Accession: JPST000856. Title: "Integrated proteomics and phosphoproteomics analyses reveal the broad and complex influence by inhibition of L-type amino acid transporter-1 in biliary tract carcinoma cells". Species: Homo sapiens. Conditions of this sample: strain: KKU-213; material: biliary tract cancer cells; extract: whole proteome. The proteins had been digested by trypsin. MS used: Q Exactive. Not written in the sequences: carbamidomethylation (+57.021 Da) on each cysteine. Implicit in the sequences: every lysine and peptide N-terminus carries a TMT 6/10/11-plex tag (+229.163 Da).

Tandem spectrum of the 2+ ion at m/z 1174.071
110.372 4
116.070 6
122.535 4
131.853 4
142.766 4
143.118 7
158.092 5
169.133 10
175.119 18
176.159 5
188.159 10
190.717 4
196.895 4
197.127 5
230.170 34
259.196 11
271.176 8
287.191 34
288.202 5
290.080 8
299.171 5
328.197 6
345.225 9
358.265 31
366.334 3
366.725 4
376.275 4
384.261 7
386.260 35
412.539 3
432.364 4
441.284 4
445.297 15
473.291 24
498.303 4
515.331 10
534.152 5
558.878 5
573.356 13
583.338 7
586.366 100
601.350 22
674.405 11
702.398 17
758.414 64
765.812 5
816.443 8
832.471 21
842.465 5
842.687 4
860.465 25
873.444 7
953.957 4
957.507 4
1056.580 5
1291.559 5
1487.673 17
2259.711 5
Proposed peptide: GVSQTGTPVCEEDGDAGLGIR (prob. 99%)
Modified residues: only the fixed ones
Formula: C93[13C]4H160N27[15N]O37S
Theoretical neutral mass: 2346.1324 Da
Matched intensity: 84%
Bonds covered: 14 of 20
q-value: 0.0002
Species: Homo sapiens
Measured neutral mass: 2346.127 Da
Order not shown by the fragments: G6-T7, P8-V9, C10-E12, G14-D15, G17-L18
Interpreted peaks: 175.119 (y1), 288.202 (y2), 345.225 (y3), 515.331 (y5), 586.366 (y6), 758.414 (y8), 873.444 (y9), 1291.559 (y12), 1487.673 (y14), 287.191 (b1), 386.260 (b2), 473.291 (b3), 601.350 (b4), 702.398 (b5), 860.465 (b7), 1056.580 (b9), 158.092 (y1-NH3), 271.176 (y2-NH3), 328.197 (y3-NH3), 441.284 (y4-NH3), 498.303 (y5-NH3), 583.338 (b4-H2O), 842.465 (b7-H2O), 259.196 (a1), 358.265 (a2), 445.297 (a3), 573.356 (a4), 674.405 (a5), 832.471 (a7), 169.133 (internal PV-CO), 197.127 (internal PV), 290.080 (internal CE), 299.171 (internal AGLG), 534.152 (internal CEED), 230.170 (tag ion)